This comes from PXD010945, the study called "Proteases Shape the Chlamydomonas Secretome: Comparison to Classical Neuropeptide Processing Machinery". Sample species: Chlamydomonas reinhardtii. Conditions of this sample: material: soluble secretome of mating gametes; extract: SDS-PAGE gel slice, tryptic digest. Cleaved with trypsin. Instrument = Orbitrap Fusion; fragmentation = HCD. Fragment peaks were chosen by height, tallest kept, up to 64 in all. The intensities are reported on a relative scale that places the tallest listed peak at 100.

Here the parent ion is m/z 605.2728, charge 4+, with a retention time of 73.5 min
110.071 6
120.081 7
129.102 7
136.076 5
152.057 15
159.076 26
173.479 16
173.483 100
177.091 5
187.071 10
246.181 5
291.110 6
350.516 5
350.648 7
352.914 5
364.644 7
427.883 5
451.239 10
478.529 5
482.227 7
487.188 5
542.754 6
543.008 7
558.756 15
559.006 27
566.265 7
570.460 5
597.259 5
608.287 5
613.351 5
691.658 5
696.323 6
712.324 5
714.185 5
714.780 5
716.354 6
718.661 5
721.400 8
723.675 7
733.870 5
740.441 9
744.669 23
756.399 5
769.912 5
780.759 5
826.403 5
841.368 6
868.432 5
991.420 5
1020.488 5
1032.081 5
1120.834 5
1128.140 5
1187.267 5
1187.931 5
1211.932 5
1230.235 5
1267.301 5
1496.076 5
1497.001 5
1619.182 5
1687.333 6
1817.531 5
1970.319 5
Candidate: DAPGC[+57.0215]HEFLLM[+15.9949]DDGKWM[+15.9949]HVK (0.90)
Mods: carbamidomethylation on C5, oxidation on M11 and oxidation on M17
Calculated mass: 2417.0603 Da
Precursor error: +0.8 ppm
Matched intensity: 31%
Neutral mass: 2417.062 Da
Identified fragments: {"H immonium": 110.071, "F immonium": 120.081, "y(1)-H2O": 129.102, "a(2)": 159.076, "b(2)": 187.071, "y(2)": 246.181, "y(7)++": 451.239, "y(18)++++": 558.756, "y(18)++++ isotope": 559.006, "y(9)++": 566.265, "y(11)++": 696.323, "y(17)+++": 712.324, "y(5)": 716.354, "y(18)+++": 744.669, "y(13)++": 826.403}